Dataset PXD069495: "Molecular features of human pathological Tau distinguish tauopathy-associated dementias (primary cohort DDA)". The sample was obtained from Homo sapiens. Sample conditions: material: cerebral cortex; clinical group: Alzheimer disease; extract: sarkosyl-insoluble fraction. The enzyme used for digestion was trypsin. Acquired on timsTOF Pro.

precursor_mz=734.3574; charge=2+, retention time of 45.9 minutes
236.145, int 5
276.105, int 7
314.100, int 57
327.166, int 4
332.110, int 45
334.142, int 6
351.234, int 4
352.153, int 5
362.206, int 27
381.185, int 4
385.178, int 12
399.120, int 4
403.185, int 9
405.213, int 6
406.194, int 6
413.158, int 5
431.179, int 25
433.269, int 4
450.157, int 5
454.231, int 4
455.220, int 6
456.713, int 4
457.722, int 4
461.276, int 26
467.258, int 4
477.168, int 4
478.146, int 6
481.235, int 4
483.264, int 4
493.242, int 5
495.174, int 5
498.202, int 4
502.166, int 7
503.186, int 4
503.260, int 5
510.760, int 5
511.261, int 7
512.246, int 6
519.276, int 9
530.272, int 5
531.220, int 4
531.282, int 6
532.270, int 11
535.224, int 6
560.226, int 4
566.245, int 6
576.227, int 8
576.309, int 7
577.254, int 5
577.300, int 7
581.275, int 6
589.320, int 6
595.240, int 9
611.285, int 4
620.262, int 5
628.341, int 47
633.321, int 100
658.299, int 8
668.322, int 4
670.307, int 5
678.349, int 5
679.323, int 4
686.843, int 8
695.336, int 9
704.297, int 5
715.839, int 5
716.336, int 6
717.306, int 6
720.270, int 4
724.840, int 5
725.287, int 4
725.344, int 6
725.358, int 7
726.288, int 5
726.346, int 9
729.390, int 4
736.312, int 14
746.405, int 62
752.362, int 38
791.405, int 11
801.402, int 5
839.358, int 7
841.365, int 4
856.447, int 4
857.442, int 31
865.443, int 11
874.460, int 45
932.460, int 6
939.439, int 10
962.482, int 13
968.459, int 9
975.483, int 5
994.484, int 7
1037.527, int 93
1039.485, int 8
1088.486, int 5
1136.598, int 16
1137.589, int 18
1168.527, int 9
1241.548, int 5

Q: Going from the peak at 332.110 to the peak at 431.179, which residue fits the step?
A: That is a gap of 99.069, so it matches valine (V) (residue mass 99.068).

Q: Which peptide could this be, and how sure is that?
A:
#1 DSEVYQLGDVSQK (99%)

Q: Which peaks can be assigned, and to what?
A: 314.100 is b3-H2O+; 332.110 is b3+; 362.206 is y3+; 403.185 is a4+; 405.213 is YQL internal; 431.179 is b4+; 461.276 is y4+; 510.760 is y9-NH3++; 519.276 is y9++; 576.227 is b5-H2O+; 576.309 is y5+; 633.321 is y6+; 668.322 is y12-NH3++; 704.297 is b6-H2O+; 725.344 is precursor-H2O++; 729.390 is y7-NH3+; 746.405 is y7+; 856.447 is y8-H2O+; 857.442 is y8-NH3+; 874.460 is y8+; 1037.527 is y9+; 1088.486 is b10-H2O+; 1136.598 is y10+

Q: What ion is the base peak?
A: Identity of m/z 633.321: y6+ - the last 6 residues (GDVSQK), charge 1+.